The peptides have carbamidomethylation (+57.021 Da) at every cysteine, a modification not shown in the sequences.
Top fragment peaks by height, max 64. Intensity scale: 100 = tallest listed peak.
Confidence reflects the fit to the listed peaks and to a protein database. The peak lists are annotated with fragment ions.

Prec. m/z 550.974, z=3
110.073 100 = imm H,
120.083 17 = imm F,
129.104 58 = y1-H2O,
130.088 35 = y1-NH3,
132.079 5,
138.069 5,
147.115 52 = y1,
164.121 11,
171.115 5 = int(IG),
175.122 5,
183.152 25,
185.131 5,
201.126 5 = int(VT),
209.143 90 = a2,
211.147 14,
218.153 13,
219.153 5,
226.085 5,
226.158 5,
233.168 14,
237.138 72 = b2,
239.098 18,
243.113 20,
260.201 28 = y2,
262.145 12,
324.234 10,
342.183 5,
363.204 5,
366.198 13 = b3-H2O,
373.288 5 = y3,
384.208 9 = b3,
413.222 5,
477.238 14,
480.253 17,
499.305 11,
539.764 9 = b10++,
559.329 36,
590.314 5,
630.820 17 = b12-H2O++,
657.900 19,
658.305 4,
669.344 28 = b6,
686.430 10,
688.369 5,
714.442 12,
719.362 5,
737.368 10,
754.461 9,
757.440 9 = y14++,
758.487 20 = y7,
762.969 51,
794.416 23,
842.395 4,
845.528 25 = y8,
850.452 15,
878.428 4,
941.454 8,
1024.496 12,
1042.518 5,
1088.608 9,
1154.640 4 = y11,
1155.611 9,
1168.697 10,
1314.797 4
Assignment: HVFIGDHSGQVTILK
Match confidence: 99%
Not ruled out: n/a
Modified residues: none
Calculated mass: 1649.8889 Da
Intensity explained: 55%
Protein's organism: Homo sapiens
Neutral mass: 1649.900 Da

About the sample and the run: Biological source: Homo sapiens. The digestion used trypsin. Note that fragmentation was by HCD.